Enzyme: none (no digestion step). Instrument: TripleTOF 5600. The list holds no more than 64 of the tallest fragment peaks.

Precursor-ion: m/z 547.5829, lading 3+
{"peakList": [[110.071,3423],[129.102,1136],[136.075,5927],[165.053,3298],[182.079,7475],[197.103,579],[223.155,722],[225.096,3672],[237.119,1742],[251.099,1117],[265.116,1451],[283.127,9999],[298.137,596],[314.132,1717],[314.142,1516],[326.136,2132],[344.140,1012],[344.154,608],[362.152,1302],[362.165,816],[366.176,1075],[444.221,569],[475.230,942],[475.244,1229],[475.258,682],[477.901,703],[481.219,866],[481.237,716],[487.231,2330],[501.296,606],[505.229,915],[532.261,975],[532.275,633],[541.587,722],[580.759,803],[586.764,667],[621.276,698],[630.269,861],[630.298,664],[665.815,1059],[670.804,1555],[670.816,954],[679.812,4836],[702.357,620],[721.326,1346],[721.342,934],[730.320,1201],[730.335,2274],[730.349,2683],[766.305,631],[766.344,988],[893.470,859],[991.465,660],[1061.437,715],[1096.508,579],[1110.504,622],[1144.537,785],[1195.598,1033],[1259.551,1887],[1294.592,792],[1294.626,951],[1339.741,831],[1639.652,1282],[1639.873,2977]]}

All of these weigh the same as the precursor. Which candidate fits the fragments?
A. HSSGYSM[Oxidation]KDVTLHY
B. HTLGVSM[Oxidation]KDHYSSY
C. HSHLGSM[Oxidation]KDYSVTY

Candidate C, HSHLGSM[Oxidation]KDYSVTY.

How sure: 99%
Assigned peaks: 182.08 -> y1 +Y | 283.13 -> y2 +T | 225.10 -> b2 +HS | 362.15 -> b3 +H | 475.24 -> b4 +L | 532.26 -> b5 +G | 766.34 -> b7 +SM[Oxidation] | 505.23 -> b9(2+) +KD | 586.76 -> b10(2+) +Y | 1259.55 -> b11 +S | 630.27 -> b11(2+) | 679.81 -> b12(2+) +V | 730.34 -> b13(2+) +T | 265.12 -> y2-H2O | 344.14 -> b3-H2O | 991.47 -> b9-H2O | 621.28 -> b11-H2O(2+) | 1294.63 -> b12-CH4SO | 670.80 -> b12-H2O(2+) | 721.33 -> b13-H2O(2+) | 197.10 -> a2 | 541.59 -> p-H2O(3+) | 251.10 -> int(YS) | 110.07 -> immonium H | 136.08 -> immonium Y